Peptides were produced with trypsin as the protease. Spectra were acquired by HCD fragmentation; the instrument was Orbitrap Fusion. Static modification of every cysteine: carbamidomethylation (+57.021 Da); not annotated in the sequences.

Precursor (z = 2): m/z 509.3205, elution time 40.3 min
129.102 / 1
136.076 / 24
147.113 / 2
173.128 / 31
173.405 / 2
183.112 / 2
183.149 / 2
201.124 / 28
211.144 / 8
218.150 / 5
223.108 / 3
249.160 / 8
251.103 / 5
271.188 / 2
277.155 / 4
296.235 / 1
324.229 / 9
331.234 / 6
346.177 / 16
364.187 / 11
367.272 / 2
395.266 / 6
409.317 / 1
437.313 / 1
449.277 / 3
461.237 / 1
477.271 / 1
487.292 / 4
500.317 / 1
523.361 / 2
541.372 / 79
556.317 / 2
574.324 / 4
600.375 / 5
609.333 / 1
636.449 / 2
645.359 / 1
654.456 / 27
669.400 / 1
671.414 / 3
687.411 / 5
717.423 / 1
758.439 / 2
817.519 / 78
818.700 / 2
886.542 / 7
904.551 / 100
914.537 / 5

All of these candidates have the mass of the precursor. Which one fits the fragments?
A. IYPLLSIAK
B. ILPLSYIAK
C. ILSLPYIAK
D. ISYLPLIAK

ISYLPLIAK (D). Per candidate, the matched b and y ions number 8 for A, 7 for B, 5 for C and 13 for D.

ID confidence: confident, 99%
Identified fragments: 129.10 (y1-H2O) | 136.08 (imm Y) | 147.11 (y1) | 173.13 (a2) | 183.11 (b2-H2O) | 183.15 (internal LP-CO) | 201.12 (b2) | 211.14 (internal LP) | 218.15 (y2) | 223.11 (internal SY-CO) | 249.16 (internal YL-CO) | 251.10 (internal SY) | 271.19 (y5^2) | 277.16 (internal YL) | 324.23 (internal LPL) | 331.23 (y3) | 346.18 (b3-H2O) | 364.19 (b3) | 395.27 (internal PLIA) | 437.31 (internal LPLI) | 449.28 (a4) | 461.24 (internal SYLP) | 477.27 (b4) | 487.29 (internal YLPL) | 500.32 (p-H2O^2) | 541.37 (y5) | 556.32 (b5-H2O) | 574.32 (b5) | 654.46 (y6) | 669.40 (b6-H2O) | 687.41 (b6) | 817.52 (y7) | 886.54 (y8-H2O) | 904.55 (y8)